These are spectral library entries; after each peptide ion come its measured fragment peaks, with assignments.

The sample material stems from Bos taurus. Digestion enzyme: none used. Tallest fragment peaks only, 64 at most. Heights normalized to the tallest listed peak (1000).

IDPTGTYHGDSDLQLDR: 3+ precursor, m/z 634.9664
```
[110.0712] 19 [immonium H]
[129.1021] 14
[171.1126] 17 [int PT-CO]
[175.1187] 21 [y1]
[183.1125] 17
[199.1074] 13 [int PT]
[201.1230] 47 [a2]
[229.1178] 47 [b2]
[403.2291] 15 [y3]
[531.2880] 19 [y4]
[559.2620] 10
[629.3031] 10
[644.3721] 35 [y5]
[657.2993] 31 [int PTGTYH]
[829.3457] 13
[846.4301] 28 [y7]
[961.4581] 20 [y8]
[1018.4793] 114 [y9]
[1031.4056] 41
[1144.4891] 11 [b11]
[1155.5377] 115 [y10]
[1272.5509] 12
[1318.6008] 42 [y11]
[1419.6514] 22 [y12]
[1458.6613] 19 [y13-H2O]
[1476.6697] 201 [y13]
[1559.7068] 54 [y14-H2O]
[1569.6969] 17
[1577.7151] 310 [y14]
[1587.7010] 75
[1638.7463] 13
[1656.7612] 99 [y15-H2O]
[1674.7705] 1000 [y15]
[1771.7819] 22 [y16-H2O]
[1789.7970] 127 [y16]
```
Match confidence: confident